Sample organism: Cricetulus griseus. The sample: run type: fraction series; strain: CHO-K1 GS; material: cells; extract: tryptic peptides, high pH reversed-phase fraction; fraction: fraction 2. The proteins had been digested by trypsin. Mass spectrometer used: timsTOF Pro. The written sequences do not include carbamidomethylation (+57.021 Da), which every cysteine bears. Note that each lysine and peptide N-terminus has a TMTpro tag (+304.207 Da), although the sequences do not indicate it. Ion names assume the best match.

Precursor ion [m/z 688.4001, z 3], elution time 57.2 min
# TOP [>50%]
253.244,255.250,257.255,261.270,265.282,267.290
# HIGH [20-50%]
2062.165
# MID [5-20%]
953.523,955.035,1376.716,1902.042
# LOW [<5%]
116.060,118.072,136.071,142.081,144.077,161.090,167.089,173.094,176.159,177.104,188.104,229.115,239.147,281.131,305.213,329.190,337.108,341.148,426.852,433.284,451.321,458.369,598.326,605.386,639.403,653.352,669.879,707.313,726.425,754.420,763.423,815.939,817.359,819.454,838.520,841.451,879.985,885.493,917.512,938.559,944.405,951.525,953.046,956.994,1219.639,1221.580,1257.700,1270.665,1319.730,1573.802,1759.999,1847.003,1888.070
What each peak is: 451.321 [y1 +K] | 639.403 [y3 +TS] | 726.425 [y4 +S] | 841.451 [y5 +D] | 433.284 [b2++ +QK] | 763.423 [b8++] | 1319.730 [b6-H2O] | 754.420 [b8-H2O++] | 305.213 [whole tag]
Proposed sequence: QKEEVDSTSK
Match confidence: 0.90
Molecular formula: C70[13C]21H154N16[15N]6O30
Calculated monoisotopic mass: 2062.1728 Da
Mass error: +2.8 ppm
Share of listed intensity explained: 2%
Cleavages seen: 6 of 9
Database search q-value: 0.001
Observed mass: 2062.178 Da